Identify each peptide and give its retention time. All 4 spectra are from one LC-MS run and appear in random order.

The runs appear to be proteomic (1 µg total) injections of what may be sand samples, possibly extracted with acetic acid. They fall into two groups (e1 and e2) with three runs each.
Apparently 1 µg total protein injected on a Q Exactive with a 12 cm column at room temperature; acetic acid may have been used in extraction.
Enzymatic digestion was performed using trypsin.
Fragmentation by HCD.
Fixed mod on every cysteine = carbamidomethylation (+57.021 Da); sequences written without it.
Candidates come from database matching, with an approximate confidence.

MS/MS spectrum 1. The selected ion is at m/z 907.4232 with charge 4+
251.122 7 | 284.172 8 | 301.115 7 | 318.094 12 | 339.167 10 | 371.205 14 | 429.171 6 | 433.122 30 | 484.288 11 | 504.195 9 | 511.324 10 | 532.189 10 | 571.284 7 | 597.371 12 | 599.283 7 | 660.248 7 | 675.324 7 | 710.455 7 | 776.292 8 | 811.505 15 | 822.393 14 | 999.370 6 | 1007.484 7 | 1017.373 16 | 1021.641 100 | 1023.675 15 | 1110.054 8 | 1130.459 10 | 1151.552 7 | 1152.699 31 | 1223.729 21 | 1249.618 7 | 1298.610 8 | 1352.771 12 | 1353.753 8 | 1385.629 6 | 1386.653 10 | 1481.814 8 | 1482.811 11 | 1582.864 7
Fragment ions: y9 (1021.641); y10 (1152.699); b4 (433.122); y11 (1223.729); b11 (1017.373); y7 (811.505); y3 (371.205); y12 (1352.771); y5 (597.371); b3 (318.094); y4 (484.288); y13 13C (1482.811); b5 (532.189); y9++ (511.324); b12 (1130.459); a5 (504.195); y13 (1481.814); y20++ (1110.054); y2 (284.172); y14 (1582.864); y6 (710.455); b7 (660.248); int(GDQ) (301.115); b11-H2O (999.370)
Putative peptide: DSDDVGAGDQGIMFGYATDETEEAMPLTLLLSHK (99%)
Eluted at 89.9 min

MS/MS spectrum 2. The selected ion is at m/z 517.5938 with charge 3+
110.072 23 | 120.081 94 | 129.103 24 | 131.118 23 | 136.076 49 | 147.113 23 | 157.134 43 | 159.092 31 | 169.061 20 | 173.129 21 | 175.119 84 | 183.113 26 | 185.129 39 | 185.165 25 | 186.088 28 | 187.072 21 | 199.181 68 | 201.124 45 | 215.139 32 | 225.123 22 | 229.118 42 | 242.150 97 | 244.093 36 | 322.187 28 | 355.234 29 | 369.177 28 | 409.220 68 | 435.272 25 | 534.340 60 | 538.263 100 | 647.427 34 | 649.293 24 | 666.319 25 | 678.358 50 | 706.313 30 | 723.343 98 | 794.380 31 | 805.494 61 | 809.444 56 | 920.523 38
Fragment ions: y4 (538.263); y6 (723.343); b2 (242.150); imm F (120.081); y1 (175.119); y3 (409.220); y7 (794.380); imm W (159.092); y6-NH3 (706.313); b3 (355.234); int(GQ) (186.088); y2 (322.187); y5 (666.319); y5-NH3 (649.293); b2-NH3 (225.123)
Putative peptide: LQIWDTAGQESFR (99%)
Eluted at 52.3 min

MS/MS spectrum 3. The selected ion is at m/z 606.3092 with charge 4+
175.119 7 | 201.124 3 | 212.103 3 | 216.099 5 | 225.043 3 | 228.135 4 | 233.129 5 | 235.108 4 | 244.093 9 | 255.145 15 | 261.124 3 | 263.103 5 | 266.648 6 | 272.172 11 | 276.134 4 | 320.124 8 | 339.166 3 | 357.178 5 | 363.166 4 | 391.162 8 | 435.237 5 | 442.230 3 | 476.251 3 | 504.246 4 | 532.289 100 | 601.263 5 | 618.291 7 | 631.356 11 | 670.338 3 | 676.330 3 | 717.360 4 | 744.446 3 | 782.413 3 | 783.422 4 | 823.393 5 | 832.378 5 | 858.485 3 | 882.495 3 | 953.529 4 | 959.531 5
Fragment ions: y4 (532.289); y2-NH3 (255.145); y5 (631.356); y2 (272.172); int(NE) (244.093); b4 (391.162); b3 (320.124); b6 (618.291); y1 (175.119); y4++ (266.648); int(TN) (216.099); b6-NH3 (601.263); b2 (263.103); b8 (832.378); y3 (435.237); y8 (959.531); int(LNE) (357.178); int(PY-CO) (233.129); b5 (504.246); b7 (717.360); a4 (363.166); int(LN) (228.135); a2 (235.108); int(FQ) (276.134); y7 (858.485); int(LNE-H2O) (339.166); int(PY) (261.124); a5 (476.251); int(LNVD) (442.230); y6 (744.446)
Putative peptide: FDGALNVDLNEFQTNLVPYPR (99%)
Eluted at 76.4 min

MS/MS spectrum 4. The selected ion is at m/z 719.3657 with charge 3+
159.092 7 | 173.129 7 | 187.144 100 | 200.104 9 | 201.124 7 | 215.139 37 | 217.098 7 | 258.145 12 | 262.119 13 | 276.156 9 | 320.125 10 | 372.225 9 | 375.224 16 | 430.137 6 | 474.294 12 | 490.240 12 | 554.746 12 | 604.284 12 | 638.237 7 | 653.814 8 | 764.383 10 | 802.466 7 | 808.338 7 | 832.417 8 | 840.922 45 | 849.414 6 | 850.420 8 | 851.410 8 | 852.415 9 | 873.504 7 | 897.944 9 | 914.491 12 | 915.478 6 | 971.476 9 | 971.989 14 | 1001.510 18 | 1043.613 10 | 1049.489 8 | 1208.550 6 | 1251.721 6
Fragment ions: a2 (187.144); y16++ (840.922); b2 (215.139); y3 (375.224); int(FN) (262.119); y4 (474.294); y2-H2O (258.145); y10 (1043.613); y2 (276.156); y17++ (897.944); y18++ (971.476); y16-NH3++ (832.417); int(PGCDHA) (638.237); y7 (802.466); y8 (873.504); int(PGCD) (430.137)
Putative peptide: TLFNPGCDHAGIATQVVVEK (99%)
Eluted at 45.0 min